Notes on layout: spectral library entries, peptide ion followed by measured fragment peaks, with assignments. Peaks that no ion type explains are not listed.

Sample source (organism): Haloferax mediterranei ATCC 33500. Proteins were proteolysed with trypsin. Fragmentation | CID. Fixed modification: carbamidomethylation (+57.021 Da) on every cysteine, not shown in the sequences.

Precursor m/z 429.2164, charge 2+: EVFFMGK
72.079 146 = imm. V,
84.044 127 = imm. E-H2O,
120.080 999 = imm. F,
186.125 144 = y2-H2O,
201.123 323 = a2,
204.134 433 = y2,
211.106 136 = b2-H2O,
229.117 157 = b2,
315.158 310 = y5++,
335.175 253 = y3,
358.175 111 = b3-H2O,
420.206 21 = parent-H2O++,
482.242 522 = y4,
505.243 139 = b4-H2O,
629.310 574 = y5,
636.282 25 = b5-H2O,
728.375 18 = y6
Est. probability: 98%

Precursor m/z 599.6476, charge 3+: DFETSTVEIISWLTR
72.080 190 = imm. V,
86.095 999 = imm. L/I,
120.080 130 = imm. F,
175.118 230 = y1,
235.109 338 = a2,
389.254 105 = y3,
392.144 167 = b3,
493.200 76 = b4,
575.325 119 = y4,
580.220 67 = b5,
662.364 591 = y5,
663.269 82 = b6-H2O,
762.324 129 = b7-H2O,
775.443 281 = y6,
891.362 86 = b8-H2O,
909.372 159 = b8,
999.555 74 = y8-H2O,
1116.641 74 = y9,
1222.572 98 = b11
Est. probability: 90%

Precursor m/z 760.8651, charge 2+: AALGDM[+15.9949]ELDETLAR
86.095 999 = imm. L/I,
112.087 122 = imm. R-NH3,
115.088 305 = a2,
143.081 107 = b2,
175.118 242 = y1,
229.130 96 = y2-NH3,
256.163 572 = b3,
286.137 320 = int(LGD),
313.185 148 = b4,
359.237 350 = y3,
428.211 116 = b5,
449.129 225 = int(GDM[+15.9949]E),
460.285 102 = y4,
575.250 116 = b6,
604.788 186 = y10++,
633.285 76 = y11++,
689.830 644 = y12++,
704.353 295 = y6,
725.358 94 = y13++,
752.354 98 = parent-NH3++,
817.374 106 = b8,
817.449 164 = y7,
946.479 431 = y8,
1061.430 153 = b10,
1075.494 90 = y9-H2O,
1076.477 220 = y9-NH3,
1093.507 218 = y9,
1144.543 221 = y10-CH4SO,
1208.558 90 = y10
Est. probability: 99%

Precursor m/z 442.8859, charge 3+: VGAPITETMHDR
70.064 301 = imm. P,
72.080 999 = imm. V,
102.053 44 = imm. E,
129.101 72 = a2,
157.095 537 = b2,
169.096 34 = int(AP),
175.117 62 = y1,
228.132 93 = b3,
330.150 27 = y5++,
339.199 53 = int(GAPI),
367.172 176 = y9+++,
427.208 19 = y3,
436.872 83 = parent-H2O+++,
445.188 31 = y7++,
541.754 76 = y9-NH3++,
550.262 822 = y9++,
558.247 20 = y4,
585.781 59 = y10++,
614.284 328 = y11++,
659.288 117 = y5,
770.311 21 = y6-H2O,
788.342 54 = y6,
889.376 43 = y7,
1002.460 36 = y8,
1099.512 33 = y9
Est. probability: 99%

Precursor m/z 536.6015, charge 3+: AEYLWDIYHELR
86.095 515 = imm. L/I,
102.054 264 = imm. E,
136.075 632 = imm. Y,
159.090 273 = imm. W,
173.092 761 = a2,
201.088 999 = b2,
288.201 110 = y2,
364.150 293 = b3,
415.198 262 = int(LWD),
469.902 79 = y10+++,
473.239 114 = y7++,
554.302 235 = y4,
557.766 217 = y8-NH3++,
566.285 558 = y8++,
622.829 298 = y9++,
704.354 483 = y10++,
717.360 132 = y5,
768.871 84 = y11++,
813.424 75 = y6-NH3,
830.449 117 = y6,
945.478 63 = y7,
1131.568 158 = y8
Est. probability: 99%

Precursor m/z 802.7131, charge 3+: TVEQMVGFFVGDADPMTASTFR
70.064 163 = imm. P,
72.080 552 = imm. V,
120.079 606 = imm. F,
157.095 161 = int(VG),
173.053 151 = int(GD),
173.128 523 = a2,
175.119 143 = y1,
229.100 189 = int(PM),
260.105 87 = int(QM),
272.123 157 = int(VGD),
302.096 108 = int(DAD),
359.119 410 = int(GDAD),
389.147 80 = int(EQM),
406.213 120 = y3-NH3,
423.234 193 = y3,
440.206 91 = b4-H2O,
447.216 109 = y8-NH3++,
455.721 812 = y8++,
458.222 281 = b4,
571.257 128 = b5-H2O,
581.314 107 = y5,
671.313 148 = b6-NH3,
682.350 439 = y6,
688.335 171 = b6,
745.349 174 = b7,
813.391 115 = y7,
892.415 239 = b8,
900.911 82 = y17-NH3++,
910.447 999 = y8,
1025.473 361 = y9,
1039.474 295 = b9,
1096.509 99 = y10,
1138.540 114 = b10,
1268.557 204 = y12,
1367.625 84 = y13
Est. probability: 99%